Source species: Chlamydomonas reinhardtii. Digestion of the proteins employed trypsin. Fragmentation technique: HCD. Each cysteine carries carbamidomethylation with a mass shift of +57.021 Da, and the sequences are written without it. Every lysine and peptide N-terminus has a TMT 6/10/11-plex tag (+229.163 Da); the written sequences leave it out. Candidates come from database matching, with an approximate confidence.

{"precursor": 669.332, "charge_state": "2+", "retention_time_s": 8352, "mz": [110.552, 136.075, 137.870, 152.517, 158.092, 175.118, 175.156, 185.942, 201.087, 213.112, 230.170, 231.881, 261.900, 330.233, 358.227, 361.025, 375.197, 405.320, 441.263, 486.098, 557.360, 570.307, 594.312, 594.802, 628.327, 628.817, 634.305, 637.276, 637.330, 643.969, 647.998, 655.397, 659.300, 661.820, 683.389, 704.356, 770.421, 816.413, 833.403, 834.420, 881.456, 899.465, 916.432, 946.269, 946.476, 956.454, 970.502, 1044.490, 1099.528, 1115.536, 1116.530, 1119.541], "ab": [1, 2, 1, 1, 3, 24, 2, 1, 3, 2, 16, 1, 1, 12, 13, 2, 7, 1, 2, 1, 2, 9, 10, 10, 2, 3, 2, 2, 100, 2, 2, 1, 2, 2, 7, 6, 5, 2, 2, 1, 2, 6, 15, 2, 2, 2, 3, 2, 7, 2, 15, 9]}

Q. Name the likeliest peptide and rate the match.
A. QM[+15.9949]EISEAER (very high)

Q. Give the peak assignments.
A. 175.12 [y1], 375.20 [y3], 704.36 [y6], 833.40 [y7], 358.23 [b1], 634.31 [b3], 834.42 [b5], 158.09 [y1-NH3], 916.43 [y8-CH4SO], 441.26 [b2-CH4SO], 570.31 [b3-CH4SO], 683.39 [b4-CH4SO], 770.42 [b5-CH4SO], 816.41 [b5-H2O], 899.47 [b6-CH4SO], 970.50 [b7-CH4SO], 330.23 [a1], 637.33 [precursor-CH4SO^2], 230.17 [tag ion]

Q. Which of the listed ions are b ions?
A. b1, b3 and b5.

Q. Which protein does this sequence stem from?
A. Cilia- and flagella-associated protein 53 (CFAP53, A8IRJ7), residues 271 to 279.

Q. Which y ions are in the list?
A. y1, y3, y6 and y7.

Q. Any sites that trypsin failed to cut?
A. Count: 0.